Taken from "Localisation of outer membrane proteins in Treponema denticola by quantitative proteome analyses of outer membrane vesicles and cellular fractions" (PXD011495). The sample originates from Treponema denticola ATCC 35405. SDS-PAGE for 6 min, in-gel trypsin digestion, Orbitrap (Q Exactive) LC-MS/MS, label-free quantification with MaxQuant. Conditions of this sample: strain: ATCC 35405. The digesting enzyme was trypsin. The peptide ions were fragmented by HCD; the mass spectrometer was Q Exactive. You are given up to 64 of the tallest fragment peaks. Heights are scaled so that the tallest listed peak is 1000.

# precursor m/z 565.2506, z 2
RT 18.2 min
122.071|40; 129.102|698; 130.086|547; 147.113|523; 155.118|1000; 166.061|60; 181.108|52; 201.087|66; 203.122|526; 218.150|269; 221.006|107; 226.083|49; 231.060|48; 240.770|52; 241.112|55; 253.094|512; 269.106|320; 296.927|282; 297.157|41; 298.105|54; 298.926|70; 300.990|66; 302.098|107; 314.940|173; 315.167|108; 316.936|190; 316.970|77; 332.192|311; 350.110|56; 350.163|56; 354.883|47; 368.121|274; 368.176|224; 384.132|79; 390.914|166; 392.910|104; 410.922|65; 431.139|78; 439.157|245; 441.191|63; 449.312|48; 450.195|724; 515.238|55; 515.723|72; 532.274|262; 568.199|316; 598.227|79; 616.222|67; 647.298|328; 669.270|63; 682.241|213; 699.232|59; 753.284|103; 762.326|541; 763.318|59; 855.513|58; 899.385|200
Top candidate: VMHDDAENAK
How sure: 99%
Modifications: none
Molecular formula: C45H72N14O18S
Precursor mass error: -0.3 ppm
Share of listed intensity explained: 66%
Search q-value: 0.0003
Stretches of unproven order: none
Peak labels:
122.071|40 none; 129.102|698 y1-H2O; 130.086|547 y1-NH3; 147.113|523 y1; 155.118|1000 none; 166.061|60 none; 181.108|52 none; 201.087|66 int. AE; 203.122|526 a2; 218.150|269 y2; 221.006|107 none; 226.083|49 none; 231.060|48 int. DD; 240.770|52 none; 241.112|55 int. MH-CO; 253.094|512 int. HD; 269.106|320 int. MH; 296.927|282 none; 297.157|41 none; 298.105|54 none; 298.926|70 none; 300.990|66 none; 302.098|107 int. DDA; 314.940|173 none; 315.167|108 y3-NH3; 316.936|190 none; 316.970|77 none; 332.192|311 y3; 350.110|56 none; 350.163|56 b3-H2O; 354.883|47 none; 368.121|274 int. HDD; 368.176|224 b3; 384.132|79 int. MHD; 390.914|166 none; 392.910|104 none; 410.922|65 none; 431.139|78 int. DDAE; 439.157|245 int. HDDA; 441.191|63 y8-H2O(2+); 449.312|48 none; 450.195|724 y8(2+); 515.238|55 none; 515.723|72 y9(2+); 532.274|262 y5; 568.199|316 none; 598.227|79 b5; 616.222|67 none; 647.298|328 y6; 669.270|63 b6; 682.241|213 none; 699.232|59 none; 753.284|103 none; 762.326|541 y7; 763.318|59 none; 855.513|58 none; 899.385|200 y8